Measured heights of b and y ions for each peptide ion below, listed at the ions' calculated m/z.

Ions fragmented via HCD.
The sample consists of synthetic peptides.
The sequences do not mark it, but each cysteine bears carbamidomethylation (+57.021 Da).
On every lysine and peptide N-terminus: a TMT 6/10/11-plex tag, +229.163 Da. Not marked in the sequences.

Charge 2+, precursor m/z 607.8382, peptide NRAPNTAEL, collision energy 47
132.10 56 y1
334.71 22 b4²⁺
344.21 48 b1
391.73 100 b5²⁺
442.25 83 b6²⁺
477.77 39 b7²⁺
500.31 61 b2
542.29 35 b8²⁺
571.35 13 b3
644.33 22 y6
668.40 9 b4
782.45 30 b5
871.46 4 y8
883.49 22 b6
954.53 9 b7

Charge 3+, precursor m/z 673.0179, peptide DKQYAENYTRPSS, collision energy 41
345.20 51 b1
351.73 16 b2²⁺
415.76 48 b3²⁺
446.24 70 y4
497.29 52 b4²⁺
532.81 42 b5²⁺
547.28 19 y5
597.33 57 b6²⁺
654.35 100 b7²⁺
710.35 16 y6
735.89 14 b8²⁺
786.41 6 b9²⁺
824.39 28 y7
836.93 16 y12²⁺
953.43 15 y8
1024.47 15 y9
1187.53 17 y10
1315.59 8 y11

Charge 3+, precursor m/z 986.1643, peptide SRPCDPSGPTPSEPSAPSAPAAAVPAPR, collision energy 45
175.12 8 y1
237.16 2 b2²⁺
272.17 12 y2
285.68 1 b3²⁺
317.20 4 b1
343.21 2 y3
365.70 2 b4²⁺
423.21 51 b5²⁺
440.26 35 y4
471.74 2 b6²⁺
473.30 14 b2
515.25 4 b7²⁺
539.33 7 y5
543.76 13 b8²⁺
592.29 9 b9²⁺
610.37 8 y6
642.81 10 b10²⁺
681.40 9 y7
730.39 5 b4
734.86 4 b12²⁺
752.44 10 y8
799.38 4 b13²⁺
845.41 100 b5
849.49 45 y9
920.53 10 y10
942.47 1 b6
1007.56 12 y11
1029.50 3 b7
1086.52 12 b8
1104.62 47 y12
1175.65 7 y13
1183.57 1 b9
1262.69 8 y14
1284.62 4 b10
1359.74 20 y15
1575.81 1 y17
1672.87 2 y18

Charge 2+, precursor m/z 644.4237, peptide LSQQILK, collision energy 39
343.25 83 b1
376.28 100 y1
430.29 42 b2
489.36 78 y2
558.34 38 b3
602.44 40 y3
686.40 68 b4
730.50 24 y4
799.49 44 b5
858.56 12 y5
912.57 22 b6
945.59 46 y6

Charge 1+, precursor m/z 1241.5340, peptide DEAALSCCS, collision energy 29
266.08 4 y2
345.20 21 b1
426.11 5 y3
474.24 31 b2
513.14 4 y4
545.28 44 b3
616.31 95 b4
626.23 2 y5
697.26 2 y6
729.40 100 b5
768.30 1 y7
816.43 46 b6
897.34 1 y8
976.46 20 b7
1136.49 16 b8

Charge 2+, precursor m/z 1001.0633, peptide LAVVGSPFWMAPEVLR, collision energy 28
175.12 22 y1
288.20 5 y2
343.25 60 b1
387.27 15 y3
414.29 71 b2
513.36 100 b3
612.43 90 b4
613.37 19 y5
669.45 35 b5
684.40 16 y6
756.48 63 b6
815.44 9 y7
1148.59 2 y9
1186.68 8 b9
1245.64 50 y10
1317.72 14 b10
1332.68 18 y11
1388.76 19 b11
1389.70 63 y12
1488.77 38 y13
1587.84 16 y14
1614.86 2 b13
1658.87 20 y15
1827.01 2 b15

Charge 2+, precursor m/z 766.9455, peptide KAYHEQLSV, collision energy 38
205.12 4 y2
479.80 37 b4²⁺
544.32 81 b5²⁺
587.43 8 b1
608.35 100 b6²⁺
658.47 7 b2
664.89 22 b7²⁺
708.41 8 b8²⁺
712.36 2 y6
821.53 11 b3
958.59 5 b4
1087.63 4 b5
1215.69 1 b6